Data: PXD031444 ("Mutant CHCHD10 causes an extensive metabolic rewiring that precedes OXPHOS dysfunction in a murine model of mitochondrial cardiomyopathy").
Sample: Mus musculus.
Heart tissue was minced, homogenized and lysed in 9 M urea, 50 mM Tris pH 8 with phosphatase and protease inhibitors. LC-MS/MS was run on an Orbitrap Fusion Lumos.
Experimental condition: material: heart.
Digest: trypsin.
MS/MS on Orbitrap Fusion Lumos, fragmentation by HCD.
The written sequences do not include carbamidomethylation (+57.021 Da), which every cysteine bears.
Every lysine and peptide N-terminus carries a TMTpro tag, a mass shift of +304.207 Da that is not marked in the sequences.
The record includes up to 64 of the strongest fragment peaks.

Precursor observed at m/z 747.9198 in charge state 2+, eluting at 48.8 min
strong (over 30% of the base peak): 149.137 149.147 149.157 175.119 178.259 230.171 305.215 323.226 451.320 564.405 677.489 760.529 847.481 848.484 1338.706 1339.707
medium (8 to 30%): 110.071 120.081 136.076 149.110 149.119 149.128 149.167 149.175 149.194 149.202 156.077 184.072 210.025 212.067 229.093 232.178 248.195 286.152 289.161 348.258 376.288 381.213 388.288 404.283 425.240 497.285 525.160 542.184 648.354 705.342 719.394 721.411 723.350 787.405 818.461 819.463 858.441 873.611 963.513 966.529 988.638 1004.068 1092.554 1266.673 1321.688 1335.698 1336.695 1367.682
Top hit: VEDAVFVQQR (90%)
Modifications: only the fixed ones
Theoretical neutral mass: 1493.8163 Da
Matched intensity: 17%
Cleavages seen: 5 of 9
Protein match: von Willebrand factor (Vwf, Q8CIZ8)
Observed mass: 1493.825 Da
Peak identities: 120.081 = immonium F, 175.119 = y1, 286.152 = y2-NH3, 305.215 = intact tag, 376.288 = a1, 404.283 = b1, 648.354 = b3, 719.394 = b4, 818.461 = b5, 819.463 = b5 M+1, 847.481 = y7